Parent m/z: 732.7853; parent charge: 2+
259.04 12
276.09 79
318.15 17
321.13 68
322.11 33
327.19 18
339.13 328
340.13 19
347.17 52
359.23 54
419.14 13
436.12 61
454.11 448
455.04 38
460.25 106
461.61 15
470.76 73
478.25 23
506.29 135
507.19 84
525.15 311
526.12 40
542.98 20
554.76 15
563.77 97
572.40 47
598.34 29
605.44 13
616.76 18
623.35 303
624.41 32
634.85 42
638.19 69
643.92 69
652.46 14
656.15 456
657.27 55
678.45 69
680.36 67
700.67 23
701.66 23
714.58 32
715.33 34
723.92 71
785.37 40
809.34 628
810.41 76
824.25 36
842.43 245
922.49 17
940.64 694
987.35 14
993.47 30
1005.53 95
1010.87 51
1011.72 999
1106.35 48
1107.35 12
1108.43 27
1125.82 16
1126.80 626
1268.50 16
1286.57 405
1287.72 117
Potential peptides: {"[TMT6plex]-ETYGEMADC[Carbamidomethyl]C[Carbamidomethyl]": "99%"}
Chemical formula: C55[13C]4H90N13[15N]O23S3
Precursor error: -0.6 ppm
Matched intensity: 84%
Species: Homo sapiens
Peak assignments:
b7	1011.72
b6	940.64
b5	809.34
b8	1126.80
y5	656.15
y3	454.11
b9	1286.57
y2	339.13
y4	525.15
b3	623.35
y7	842.43
b9 M+1	1287.72
b2	460.25
y8	1005.53
b5 M+1	810.41
prec-H2O(2+)	723.92
y5-H2O	638.19
y2-H2O	321.13
b4	680.36
y3-H2O	436.12
y5 M+1	657.27
b1	359.23
y9	1106.35
y4 M+1	526.12
y6	785.37
y3 M+1	455.04
y7-H2O	824.25
b3 M+1	624.41
b7-H2O	993.47
b8-H2O	1108.43
b6-H2O	922.49
y9 M+1	1107.35

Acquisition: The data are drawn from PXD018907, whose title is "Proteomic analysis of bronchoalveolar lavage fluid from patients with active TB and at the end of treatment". The biological material was derived from Homo sapiens. BALF supernatant filtered, concentrated, albumin/IgG depleted, acetone precipitated, FASP trypsin digestion, TMT 10-plex labelling, pooled, C18 StageTip high-pH fractionation (10 fractions); nanoLC C18, Orbitrap Fusion Lumos, positive DDA SPS-MS3. Recorded for this sample: material: bronchoalveolar lavage fluid supernatant; mixed groups: active TB pretreatment and end of treatment in one TMT set; extract: albumin and IgG depleted, C18 StageTip fractionated peptides; fraction: fraction 1. Digestion protease: trypsin. Spectra from Orbitrap Fusion Lumos, fragmentation method CID. Fragment m/z values are accurate only to about 0.5.